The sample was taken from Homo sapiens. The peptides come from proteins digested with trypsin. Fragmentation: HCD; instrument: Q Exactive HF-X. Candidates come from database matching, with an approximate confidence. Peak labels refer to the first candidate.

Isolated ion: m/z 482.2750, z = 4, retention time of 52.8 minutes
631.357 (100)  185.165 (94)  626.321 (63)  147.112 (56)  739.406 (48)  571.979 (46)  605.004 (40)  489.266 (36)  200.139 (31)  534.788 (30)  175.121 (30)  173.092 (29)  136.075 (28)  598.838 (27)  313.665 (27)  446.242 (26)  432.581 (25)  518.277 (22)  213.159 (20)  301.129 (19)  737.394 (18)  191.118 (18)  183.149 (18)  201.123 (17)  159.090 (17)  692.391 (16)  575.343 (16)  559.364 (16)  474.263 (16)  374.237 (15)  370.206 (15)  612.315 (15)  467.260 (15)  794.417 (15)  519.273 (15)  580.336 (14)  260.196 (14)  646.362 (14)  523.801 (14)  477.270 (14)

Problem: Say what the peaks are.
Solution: y(1) +K 147.112, y(2) +L 260.196, y(3) +N 374.237, y(4) +D 489.266, y(5) +H 626.321, y(5)++ 313.665, y(6) +L 739.406, y(6)++ 370.206, y(8)++ +TI 477.270, y(9)++ +D 534.788, y(10)++ +K 598.838, y(11)+++ +V 432.581, y(14)+++ +FRD 571.979, y(15)+++ +V 605.004, b(2) +LV 213.159, b(5) +FRD 631.357, a(2) 185.165

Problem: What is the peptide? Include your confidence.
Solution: LVFRDVKDTILHDNLK
Posterior probability: 0.99